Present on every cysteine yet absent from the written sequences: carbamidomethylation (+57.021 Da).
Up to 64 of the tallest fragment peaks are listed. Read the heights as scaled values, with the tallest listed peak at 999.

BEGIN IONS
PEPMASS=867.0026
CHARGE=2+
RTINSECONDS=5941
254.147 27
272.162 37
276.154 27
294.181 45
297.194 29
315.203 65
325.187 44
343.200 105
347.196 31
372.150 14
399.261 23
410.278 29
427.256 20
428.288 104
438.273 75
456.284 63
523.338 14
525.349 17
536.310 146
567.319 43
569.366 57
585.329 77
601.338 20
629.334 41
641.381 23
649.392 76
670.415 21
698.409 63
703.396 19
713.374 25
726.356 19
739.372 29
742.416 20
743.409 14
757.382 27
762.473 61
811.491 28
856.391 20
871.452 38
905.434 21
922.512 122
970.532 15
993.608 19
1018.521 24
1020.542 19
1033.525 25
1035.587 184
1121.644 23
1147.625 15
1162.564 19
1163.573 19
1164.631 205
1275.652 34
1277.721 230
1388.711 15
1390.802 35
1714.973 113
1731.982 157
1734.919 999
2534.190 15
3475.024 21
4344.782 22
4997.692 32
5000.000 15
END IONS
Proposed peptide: IGTAILELCLLELFK (0.99)
PTMs: only the fixed ones | Chemical formula: C81H137N17O22S | Precursor mass error: +3.6 ppm | Matched intensity: 46% | Neutral mass: 1731.991 Da | Order not fixed by the main ion series: I1-T3, E12-L13, F14-K15
Interpreted peaks: 254.147 b3-H2O+ | 272.162 b3+ | 294.181 y2+ | 315.203 a4+ | 325.187 b4-H2O+ | 343.200 b4+ | 399.261 internal-TAIL | 427.256 internal-AILE | 428.288 a5+ | 438.273 b5-H2O+ | 456.284 b5+ | 536.310 y4+ | 569.366 b6+ | 649.392 y5+ | 670.415 a7+ | 698.409 b7+ | 762.473 y6+ | 811.491 b8+ | 922.512 y7+ | 1035.587 y8+ | 1147.625 y9-NH3+ | 1164.631 y9+ | 1277.721 y10+ | 1390.802 y11+

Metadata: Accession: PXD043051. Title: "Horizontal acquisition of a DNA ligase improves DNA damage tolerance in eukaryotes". Sample: Adineta vaga. Conditions of this sample: material: whole animal soluble protein extract. The digesting enzyme was trypsin. The spectra were recorded on timsTOF Pro.